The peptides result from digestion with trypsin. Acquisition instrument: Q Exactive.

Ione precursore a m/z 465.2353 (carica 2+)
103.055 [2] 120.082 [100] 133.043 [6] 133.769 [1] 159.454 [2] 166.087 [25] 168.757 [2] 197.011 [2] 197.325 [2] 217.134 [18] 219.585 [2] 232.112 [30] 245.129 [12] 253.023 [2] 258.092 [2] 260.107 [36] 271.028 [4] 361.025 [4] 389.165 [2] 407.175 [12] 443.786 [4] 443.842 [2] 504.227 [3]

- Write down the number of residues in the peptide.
  A total of 7 residues.

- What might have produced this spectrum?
  C[Carbamidomethyl]VFPFIF (prob. 98%)

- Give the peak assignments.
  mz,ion
120.082,F immonium
133.043,a1
166.087,y1
217.134,int. FP-CO
232.112,a2
245.129,int. FP
260.107,b2
389.165,b3-H2O
407.175,b3
504.227,b4